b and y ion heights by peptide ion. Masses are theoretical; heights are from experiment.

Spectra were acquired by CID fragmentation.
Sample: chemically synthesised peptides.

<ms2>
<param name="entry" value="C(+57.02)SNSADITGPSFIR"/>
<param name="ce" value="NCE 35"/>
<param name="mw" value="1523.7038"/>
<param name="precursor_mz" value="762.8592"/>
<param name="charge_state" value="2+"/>
<m_z>248.070 288.203 362.113 389.216 435.271 449.145 503.272 520.182 522.303 582.306 619.356 635.209 639.328 676.378 682.844 748.293 777.425 849.341 890.509 906.362 1003.415 1005.536 1076.573 1090.447 1163.605 1237.515 1277.648 1350.599 1364.680</m_z>
<h>18 41 47 21 48 59 38 69 16 14 328 141 27 854 5 206 999 214 250 116 4 493 152 26 106 34 105 60 1</h>
<label>"b2" "y2" "b3" "y7 2+" "y3" "b4" "y9 2+" "b5" "y4" "y11 2+" "y5" "b6" "y12 2+" "y6" "y13 2+" "b7" "y7" "b8" "y8" "b9" "b10" "y9" "y10" "b11" "y11" "b12" "y12" "b13" "y13"</label>
</ms2>

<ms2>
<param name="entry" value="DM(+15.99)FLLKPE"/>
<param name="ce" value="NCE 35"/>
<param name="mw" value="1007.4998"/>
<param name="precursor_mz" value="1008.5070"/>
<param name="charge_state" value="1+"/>
<m_z>373.208 410.138 486.292 523.222 599.376 636.306 746.445 764.401 861.454 893.480</m_z>
<h>86 458 64 556 34 999 75 116 755 413</h>
<label>"y3" "b3" "y4" "b4" "y5" "b5" "y6" "b6" "b7" "y7"</label>
</ms2>

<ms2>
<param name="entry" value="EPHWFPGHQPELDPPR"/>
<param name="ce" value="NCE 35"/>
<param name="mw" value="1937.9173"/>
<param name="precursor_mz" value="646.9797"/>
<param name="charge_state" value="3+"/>
<m_z>185.116 227.103 272.172 299.171 349.158 364.162 369.224 412.219 426.195 476.248 484.251 494.725 544.778 550.241 558.754 597.336 607.281 621.815 671.802 695.349 697.309 726.378 728.344 785.857 788.389 794.362 823.431 834.384 851.383 856.918 882.910 905.445 951.489 988.442 1116.501 1145.570 1242.623 1342.596</m_z>
<h>2 8 6 6 4 9 999 46 22 34 19 41 24 408 96 30 17 124 5 91 13 5 13 481 73 12 256 11 1 18 10 12 22 18 12 2 1 1</h>
<label>"y3 2+" "b2" "y2" "y5 2+" "b5 2+" "b3" "y3" "y7 2+" "b7 2+" "y8 2+" "y4" "b8 2+" "y9 2+" "b4" "b9 2+" "y5" "b10 2+" "y11 2+" "b11 2+" "y12 2+" "b5" "y6" "b12 2+" "b13 2+" "y13 2+" "b6" "y7" "b14 2+" "b7" "y14 2+" "b15 2+" "y15 2+" "y8" "b8" "b9" "y10" "y11" "b11"</label>
</ms2>

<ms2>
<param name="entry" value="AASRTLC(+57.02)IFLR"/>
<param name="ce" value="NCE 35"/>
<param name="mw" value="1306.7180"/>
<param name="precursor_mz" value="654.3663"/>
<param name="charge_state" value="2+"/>
<m_z>230.114 244.135 288.203 380.692 386.215 411.239 435.271 437.234 487.262 510.768 539.813 548.355 567.310 583.329 600.346 708.386 760.377 821.470 873.461 922.518 1020.530 1078.619 1133.614 1165.651</m_z>
<h>13 136 81 40 152 25 315 71 65 47 99 333 150 185 239 534 177 485 523 999 690 18 726 6</h>
<label>"b3" "b5 2+" "y2" "b7 2+" "b4" "y6 2+" "y3" "b8 2+" "b5" "b9 2+" "y8 2+" "y4" "b10 2+" "y9 2+" "b6" "y5" "b7" "y6" "b8" "y7" "b9" "y8" "b10" "y9"</label>
</ms2>

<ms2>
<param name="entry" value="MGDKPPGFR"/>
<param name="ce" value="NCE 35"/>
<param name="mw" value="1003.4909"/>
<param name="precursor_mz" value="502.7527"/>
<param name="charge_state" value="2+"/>
<m_z>175.119 189.069 238.634 265.126 287.161 304.096 313.652 322.187 351.208 379.209 408.722 415.697 432.191 437.233 476.262 529.244 573.314 626.297 683.318 701.409 816.436 830.387 873.458</m_z>
<h>16 13 4 7 31 84 3 9 85 14 28 7 102 109 91 21 999 5 6 42 16 19 26</h>
<label>"y1" "b2" "y4 2+" "b5 2+" "y5 2+" "b3" "b6 2+" "y2" "y6 2+" "y3" "y7 2+" "b8 2+" "b4" "y8 2+" "y4" "b5" "y5" "b6" "b7" "y6" "y7" "b8" "y8"</label>
</ms2>